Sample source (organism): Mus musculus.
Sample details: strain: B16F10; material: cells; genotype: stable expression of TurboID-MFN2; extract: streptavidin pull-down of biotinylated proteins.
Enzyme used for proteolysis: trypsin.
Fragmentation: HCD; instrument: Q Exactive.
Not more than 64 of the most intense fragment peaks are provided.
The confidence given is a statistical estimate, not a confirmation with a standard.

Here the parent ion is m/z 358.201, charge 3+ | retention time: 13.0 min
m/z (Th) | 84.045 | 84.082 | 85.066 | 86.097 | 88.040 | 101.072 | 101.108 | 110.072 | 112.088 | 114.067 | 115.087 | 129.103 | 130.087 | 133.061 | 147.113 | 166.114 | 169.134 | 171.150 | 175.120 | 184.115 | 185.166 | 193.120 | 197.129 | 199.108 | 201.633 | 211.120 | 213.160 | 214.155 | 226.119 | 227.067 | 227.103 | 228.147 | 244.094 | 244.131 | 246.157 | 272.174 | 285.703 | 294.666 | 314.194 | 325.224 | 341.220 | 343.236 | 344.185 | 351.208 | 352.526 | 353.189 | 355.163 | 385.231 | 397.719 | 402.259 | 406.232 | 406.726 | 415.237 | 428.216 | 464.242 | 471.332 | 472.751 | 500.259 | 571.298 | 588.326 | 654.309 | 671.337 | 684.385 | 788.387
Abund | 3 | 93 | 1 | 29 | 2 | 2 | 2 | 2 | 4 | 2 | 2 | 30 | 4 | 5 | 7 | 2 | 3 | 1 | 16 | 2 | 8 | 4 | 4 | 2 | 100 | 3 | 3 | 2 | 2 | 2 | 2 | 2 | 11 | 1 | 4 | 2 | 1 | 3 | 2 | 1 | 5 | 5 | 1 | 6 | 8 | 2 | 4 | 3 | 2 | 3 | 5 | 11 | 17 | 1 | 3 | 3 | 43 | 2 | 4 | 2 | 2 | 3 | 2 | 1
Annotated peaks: 175.120 -> y1 +R, 166.114 -> y2(2+) +R, 402.259 -> y3 +A, 201.633 -> y3(2+), 588.326 -> y5 +AD, 294.666 -> y5(2+), 351.208 -> y6(2+) +L, 415.237 -> y7(2+) +Q, 472.751 -> y8(2+) +D, 244.131 -> b2 +KD, 671.337 -> b6, 314.194 -> y2-17, 385.231 -> y3-17, 193.120 -> y3-17(2+), 500.259 -> y4-17, 571.298 -> y5-17, 684.385 -> y6-17, 406.232 -> y7-18(2+), 406.726 -> y7-17(2+), 464.242 -> y8-17(2+), 226.119 -> b2-18, 227.103 -> b2-17, 355.163 -> b3-17, 654.309 -> b6-17, 101.108 -> a1, 352.526 -> precursor-17(3+), 228.147 -> internal AR, 244.094 -> internal DQ, 428.216 -> internal DQLA, 84.045 -> imm. Q-17, 84.082 -> imm. K-17, 86.097 -> imm. L/I, 88.040 -> imm. D, 101.072 -> imm. Q, 112.088 -> imm. R-17
Candidate: KDQLADARR
Probability: 99%
Alternative assignments: n/a
Intensity explained: 79%
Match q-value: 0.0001
Neutral mass: 1071.581 Da
Residues whose order the peaks leave open: A5-D6